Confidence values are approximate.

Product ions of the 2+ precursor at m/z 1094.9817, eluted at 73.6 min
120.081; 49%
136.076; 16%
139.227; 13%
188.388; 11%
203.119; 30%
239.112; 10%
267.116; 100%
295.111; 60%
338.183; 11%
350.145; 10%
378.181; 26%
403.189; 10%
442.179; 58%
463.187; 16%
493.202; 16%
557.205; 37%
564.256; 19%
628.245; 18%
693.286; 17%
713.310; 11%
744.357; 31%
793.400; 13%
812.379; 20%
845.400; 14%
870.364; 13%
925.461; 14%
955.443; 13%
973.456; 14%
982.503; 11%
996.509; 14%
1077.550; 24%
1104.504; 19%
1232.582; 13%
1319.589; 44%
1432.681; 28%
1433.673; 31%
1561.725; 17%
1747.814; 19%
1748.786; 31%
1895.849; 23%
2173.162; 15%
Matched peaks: 744.357 y7, 845.400 y8, 973.456 y9, 1104.504 y10, 1232.582 y11, 1319.589 y12, 1432.681 y13, 1561.725 y14, 1747.814 y16, 295.111 b2, 442.179 b3, 557.205 b4, 628.245 b5, 870.364 b7, 403.189 y4-H2O, 955.443 y9-H2O, 378.181 b3-CH4SO, 693.286 b6-CH4SO, 267.116 a2, 239.112 internal-TH, 338.183 internal-THV, 120.081 immonium F, 1433.673 y13 13C
Suggested sequence: M[Oxidation]FFDAELSQMQTHVSDTSV (prob. 99%)
Calculated mass: 2187.9453 Da
Error: +1.6 ppm
Matched intensity: 68%
Cleavages seen: 11 of 18
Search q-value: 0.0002
Protein's organism: Homo sapiens
Peptide ends: one end was not made by the enzyme
Order taken from the database: M1-F2, H13-V19

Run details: This sample is of Homo sapiens origin. Cleavage enzyme: trypsin. Fragmentation was carried out by HCD, with Orbitrap Exploris 480 as the instrument.